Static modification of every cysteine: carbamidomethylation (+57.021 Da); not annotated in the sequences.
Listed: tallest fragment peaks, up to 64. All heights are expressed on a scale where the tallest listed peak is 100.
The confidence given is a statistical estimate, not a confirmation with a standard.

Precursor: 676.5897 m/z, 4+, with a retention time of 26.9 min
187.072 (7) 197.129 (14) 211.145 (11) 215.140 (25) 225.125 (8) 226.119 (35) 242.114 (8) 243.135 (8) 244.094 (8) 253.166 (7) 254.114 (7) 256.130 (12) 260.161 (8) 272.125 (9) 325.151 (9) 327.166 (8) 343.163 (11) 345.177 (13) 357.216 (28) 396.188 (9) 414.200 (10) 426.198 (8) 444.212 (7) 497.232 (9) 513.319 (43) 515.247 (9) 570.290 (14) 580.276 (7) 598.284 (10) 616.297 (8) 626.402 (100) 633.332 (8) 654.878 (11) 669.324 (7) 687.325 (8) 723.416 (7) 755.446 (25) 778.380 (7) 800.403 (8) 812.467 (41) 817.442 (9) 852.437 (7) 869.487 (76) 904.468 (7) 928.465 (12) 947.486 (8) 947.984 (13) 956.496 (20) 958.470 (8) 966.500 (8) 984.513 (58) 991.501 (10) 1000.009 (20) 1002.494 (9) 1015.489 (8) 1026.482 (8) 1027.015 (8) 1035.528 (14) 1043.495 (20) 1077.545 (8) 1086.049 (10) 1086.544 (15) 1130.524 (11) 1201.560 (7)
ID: ATATSTTASPLRDGFGGQDGGELRPLQ [almost certain]
PTMs: none; Monoisotopic mass: 2702.3260 Da; Bonds covered: 13 of 26; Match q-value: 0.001; Source protein: Prolyl hydroxylase EGLN2 (EGLN2, Q96KS0); Protein's organism: Homo sapiens; Measured neutral mass: 2702.330 Da
Interpreted peaks:
187.072 (7)[internal GE] 197.129 (14)[unassigned] 211.145 (11)[internal PL] 215.140 (25)[unassigned] 225.125 (8)[unassigned] 226.119 (35)[b3-H2O] 242.114 (8)[unassigned] 243.135 (8)[y2-NH3] 244.094 (8)[internal QD] 253.166 (7)[unassigned] 254.114 (7)[unassigned] 256.130 (12)[internal ASP] 260.161 (8)[y2] 272.125 (9)[unassigned] 325.151 (9)[unassigned] 327.166 (8)[b4-H2O] 343.163 (11)[unassigned] 345.177 (13)[b4] 357.216 (28)[y3] 396.188 (9)[unassigned] 414.200 (10)[b5-H2O] 426.198 (8)[unassigned] 444.212 (7)[unassigned] 497.232 (9)[unassigned] 513.319 (43)[y4] 515.247 (9)[b6-H2O] 570.290 (14)[unassigned] 580.276 (7)[unassigned] 598.284 (10)[unassigned] 616.297 (8)[b7-H2O] 626.402 (100)[y5] 633.332 (8)[unassigned] 654.878 (11)[unassigned] 669.324 (7)[unassigned] 687.325 (8)[unassigned] 723.416 (7)[unassigned] 755.446 (25)[y6] 778.380 (7)[unassigned] 800.403 (8)[unassigned] 812.467 (41)[y7] 817.442 (9)[unassigned] 852.437 (7)[unassigned] 869.487 (76)[y8] 904.468 (7)[unassigned] 928.465 (12)[unassigned] 947.486 (8)[y18-H2O 2+] 947.984 (13)[y18-NH3 2+] 956.496 (20)[y18 2+] 958.470 (8)[unassigned] 966.500 (8)[y9-H2O] 984.513 (58)[y9] 991.501 (10)[y19-NH3 2+] 1000.009 (20)[y19 2+] 1002.494 (9)[unassigned] 1015.489 (8)[unassigned] 1026.482 (8)[unassigned] 1027.015 (8)[y20-NH3 2+] 1035.528 (14)[y20 2+] 1043.495 (20)[unassigned] 1077.545 (8)[y21-NH3 2+] 1086.049 (10)[y21 2+] 1086.544 (15)[y21 2+ isotope] 1130.524 (11)[unassigned] 1201.560 (7)[unassigned]

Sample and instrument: The sample was obtained from Homo sapiens. The peptides come from proteins digested with trypsin. Instrument used: Q Exactive. Fragmentation used: HCD.